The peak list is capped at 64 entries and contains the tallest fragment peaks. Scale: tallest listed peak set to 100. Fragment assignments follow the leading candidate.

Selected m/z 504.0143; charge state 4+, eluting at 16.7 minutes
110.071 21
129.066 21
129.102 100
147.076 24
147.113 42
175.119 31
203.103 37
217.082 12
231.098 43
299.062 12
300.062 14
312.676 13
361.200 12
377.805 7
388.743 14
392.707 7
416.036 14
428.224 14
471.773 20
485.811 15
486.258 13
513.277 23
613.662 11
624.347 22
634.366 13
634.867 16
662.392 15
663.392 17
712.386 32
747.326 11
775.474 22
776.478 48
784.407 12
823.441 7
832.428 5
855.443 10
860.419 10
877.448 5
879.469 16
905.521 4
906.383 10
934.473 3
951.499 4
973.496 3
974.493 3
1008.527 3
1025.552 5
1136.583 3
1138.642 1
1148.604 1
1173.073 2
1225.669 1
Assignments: 712.39 (y14^2); 175.12 (y1); 147.08 (a2); 513.28 (y10^2); 110.07 (imm(H)); 428.22 (y8^2); 784.41 (y7); 613.66 (y18^3); 855.44 (y8); 392.71 (y7^2); 1025.55 (y10); 951.50 (y9-NH3); 1008.53 (y10-NH3); 1225.67 (y12); 1138.64 (y11)
Call: SSSEAKPTSLGLAGGHKETR
How sure: 0.90
Next best: none close
PTMs: none | Elemental formula: C83H141N27O31 | Calculated mass: 2012.0287 Da | Share of listed intensity explained: 24% | Backbone bonds with an ion: 8 of 19 | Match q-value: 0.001 | Organism: Homo sapiens

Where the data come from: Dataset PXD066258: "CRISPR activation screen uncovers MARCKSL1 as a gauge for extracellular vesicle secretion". The specimen is from Homo sapiens. The digesting enzyme was trypsin. The fragmentation method was HCD.